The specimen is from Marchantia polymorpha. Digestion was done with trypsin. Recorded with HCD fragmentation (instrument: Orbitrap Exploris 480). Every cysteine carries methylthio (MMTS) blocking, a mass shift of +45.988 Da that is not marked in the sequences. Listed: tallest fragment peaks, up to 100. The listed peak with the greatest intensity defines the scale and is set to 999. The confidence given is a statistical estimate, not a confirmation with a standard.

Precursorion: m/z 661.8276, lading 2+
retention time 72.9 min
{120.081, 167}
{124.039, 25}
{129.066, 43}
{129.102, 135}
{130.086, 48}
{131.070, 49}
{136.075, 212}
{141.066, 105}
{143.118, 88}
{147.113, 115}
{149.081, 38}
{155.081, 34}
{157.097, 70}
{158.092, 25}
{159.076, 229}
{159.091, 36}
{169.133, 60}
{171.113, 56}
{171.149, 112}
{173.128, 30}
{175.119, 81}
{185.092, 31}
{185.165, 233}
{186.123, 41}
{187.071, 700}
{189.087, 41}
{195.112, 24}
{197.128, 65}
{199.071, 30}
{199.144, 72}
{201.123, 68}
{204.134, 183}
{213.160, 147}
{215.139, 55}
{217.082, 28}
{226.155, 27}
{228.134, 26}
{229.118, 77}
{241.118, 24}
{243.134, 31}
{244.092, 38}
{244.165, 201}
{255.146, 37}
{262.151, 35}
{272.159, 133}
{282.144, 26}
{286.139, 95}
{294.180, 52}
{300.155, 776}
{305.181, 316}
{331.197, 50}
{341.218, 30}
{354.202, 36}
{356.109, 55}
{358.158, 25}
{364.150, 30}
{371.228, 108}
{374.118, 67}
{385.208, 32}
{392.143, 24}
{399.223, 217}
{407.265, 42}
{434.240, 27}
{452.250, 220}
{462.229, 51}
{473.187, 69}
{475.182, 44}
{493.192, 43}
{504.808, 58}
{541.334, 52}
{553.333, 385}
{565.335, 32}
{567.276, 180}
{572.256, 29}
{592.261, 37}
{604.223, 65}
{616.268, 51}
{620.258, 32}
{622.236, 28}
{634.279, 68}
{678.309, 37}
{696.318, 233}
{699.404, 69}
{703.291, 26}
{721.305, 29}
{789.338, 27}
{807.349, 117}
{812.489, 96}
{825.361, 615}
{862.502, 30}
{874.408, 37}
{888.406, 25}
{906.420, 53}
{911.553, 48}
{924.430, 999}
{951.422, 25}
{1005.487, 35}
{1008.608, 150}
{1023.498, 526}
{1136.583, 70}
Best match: GEIVVEEDFTGK (secure)
Mods: none
Chemical formula: C58H91N13O22
Calculated mass: 1321.6402 Da
Precursor mass error: +0.4 ppm
Matched intensity: 69%
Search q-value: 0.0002
Neutral mass: 1321.641 Da
Order taken from the database: G1-E2
Peaks accounted for: imm. F = 120.081; y1-H2O+ = 129.102; y1-NH3+ = 130.086; y1+ = 147.113; a2+ = 159.076; int(VV-CO) = 171.149; int(IV-CO) = 185.165; y2-H2O+ = 186.123; b2+ = 187.071; int(VV) = 199.144; int(VE-CO) = 201.123; y2+ = 204.134; int(IV) = 213.160; int(EI-CO) = 215.139; int(VE) = 229.118; int(EI) = 243.134; a3+ = 272.159; b3-H2O+ = 282.144; b3+ = 300.155; y3+ = 305.181; int(EED-H2O) = 356.109; int(VEE) = 358.158; int(DFT) = 364.150; a4+ = 371.228; int(EED) = 374.118; int(EDF) = 392.143; b4+ = 399.223; y4-H2O+ = 434.240; y4+ = 452.250; int(VEED) = 473.187; int(EDFT) = 493.192; y5+ = 567.276; y6-H2O+ = 678.309; y6+ = 696.318; y7-H2O+ = 807.349; y7+ = 825.361; y8-H2O+ = 906.420; y8+ = 924.430; y9-H2O+ = 1005.487; y9+ = 1023.498; y10+ = 1136.583